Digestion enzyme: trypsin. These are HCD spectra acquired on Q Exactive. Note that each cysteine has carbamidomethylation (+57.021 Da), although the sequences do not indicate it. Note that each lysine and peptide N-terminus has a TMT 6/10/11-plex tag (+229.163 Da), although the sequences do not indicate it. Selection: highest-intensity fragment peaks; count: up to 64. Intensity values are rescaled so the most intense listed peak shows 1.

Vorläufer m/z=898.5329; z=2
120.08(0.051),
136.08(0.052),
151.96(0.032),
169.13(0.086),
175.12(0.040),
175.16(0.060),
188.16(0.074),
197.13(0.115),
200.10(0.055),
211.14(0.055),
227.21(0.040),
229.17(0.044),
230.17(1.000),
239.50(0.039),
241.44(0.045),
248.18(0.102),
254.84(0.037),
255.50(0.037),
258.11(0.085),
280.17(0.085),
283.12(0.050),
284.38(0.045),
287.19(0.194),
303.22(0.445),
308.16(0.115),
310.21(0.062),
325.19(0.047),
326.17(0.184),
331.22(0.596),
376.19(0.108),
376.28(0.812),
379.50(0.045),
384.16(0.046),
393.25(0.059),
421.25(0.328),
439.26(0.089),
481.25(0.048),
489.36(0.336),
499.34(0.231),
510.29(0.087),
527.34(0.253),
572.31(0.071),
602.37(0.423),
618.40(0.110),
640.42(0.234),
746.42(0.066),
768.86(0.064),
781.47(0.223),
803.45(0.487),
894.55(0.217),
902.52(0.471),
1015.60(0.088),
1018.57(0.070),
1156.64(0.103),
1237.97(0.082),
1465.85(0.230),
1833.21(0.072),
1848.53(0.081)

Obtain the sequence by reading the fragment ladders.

The precursor appears at m/z 898.5329 with charge 2+; its neutral mass is 1795.051 Da.

From the C-terminus, the y series, with water plus one proton (19.018) as its origin:
y1 376.28: +357.26 = K(+229.16)
y2 489.36: +113.08 = L/I
y3 618.40: +129.04 = E
y4 781.47: +163.07 = Y
y5 894.55: +113.08 = L/I
y7 1156.64: +262.09 = possibly D + F, or M + M (order not shown)
y 1465.85: +309.21 = an open gap
Step from the final y ion to the whole peptide (MH+): 330.21 = T with the terminal +229.16

b ladder, starting at 1.007 for a proton, read from the N-terminus:
b1 331.22: +330.21 = T with the terminal +229.16
b3 527.34: +196.12 = possibly P + V (order not shown)
b4 640.42: +113.08 = L/I
b6 902.52: +262.10 = possibly D + F, or M + M (order not shown)
b7 1015.60: +113.08 = L/I

So far the sequence reads T<196.12>L<262.10>LYELK, with masses in place of the unread parts. L = Leu or Ile.

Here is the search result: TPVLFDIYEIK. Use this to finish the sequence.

196.12 Da is PV, whose residues add up to 196.121.
262.10 Da is FD, whose residues add up to 262.095.
Peptide mass: 1795.054 Da (calculated).

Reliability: 99%
Annotated peaks: {"y1+": 376.28, "y2+": 489.36, "y3+": 618.40, "y4+": 781.47, "y5+": 894.55, "y7+": 1156.64, "y10+": 1465.85, "b1+": 331.22, "b3+": 527.34, "b4+": 640.42, "b6+": 902.52, "b7+": 1015.60, "a1+": 303.22, "a3+": 499.34, "int(PV-CO)": 169.13, "int(PV)": 197.13, "int(PVL)": 310.21, "int(LFD)": 376.19, "int(PVLFD)": 572.31, "Imm-F": 120.08, "Imm-Y": 136.08, "intact tag": 230.17}